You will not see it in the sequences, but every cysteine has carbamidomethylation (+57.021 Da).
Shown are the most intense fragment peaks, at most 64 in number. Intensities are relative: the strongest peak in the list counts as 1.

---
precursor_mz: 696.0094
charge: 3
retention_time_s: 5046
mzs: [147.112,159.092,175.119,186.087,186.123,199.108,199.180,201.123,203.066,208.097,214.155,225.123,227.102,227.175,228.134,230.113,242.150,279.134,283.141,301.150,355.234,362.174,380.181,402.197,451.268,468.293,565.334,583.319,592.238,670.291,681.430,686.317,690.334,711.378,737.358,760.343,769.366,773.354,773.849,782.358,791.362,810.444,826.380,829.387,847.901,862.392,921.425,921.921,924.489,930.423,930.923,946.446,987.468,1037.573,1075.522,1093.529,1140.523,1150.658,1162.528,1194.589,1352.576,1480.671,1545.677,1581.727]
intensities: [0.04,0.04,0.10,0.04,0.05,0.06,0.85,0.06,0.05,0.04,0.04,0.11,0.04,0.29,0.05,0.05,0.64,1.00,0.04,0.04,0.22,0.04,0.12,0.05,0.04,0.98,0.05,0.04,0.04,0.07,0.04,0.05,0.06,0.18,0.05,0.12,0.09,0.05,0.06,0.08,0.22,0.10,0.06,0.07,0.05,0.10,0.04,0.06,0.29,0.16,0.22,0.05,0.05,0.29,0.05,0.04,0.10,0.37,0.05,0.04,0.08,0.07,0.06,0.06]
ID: LLSDGQGFKPESFGDKTPY (confidence 80%)
Peak annotations: 279.134: y(2), 380.181: y(3), 1140.523: y(10), 930.423: y(17)++, 227.175: b(2), 362.174: y(3)-H2O, 921.425: y(17)-H2O++, 199.180: a(2), 690.334: prec-NH3+++, 301.150: internal GDK, 402.197: internal GDKT, 921.921: y(17)-H2O++ isotope, 930.923: y(17)++ isotope

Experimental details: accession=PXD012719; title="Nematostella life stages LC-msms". The sample was obtained from Nematostella vectensis. The proteins were cleaved with trypsin. Mass spectrometer Q Exactive, fragmentation HCD.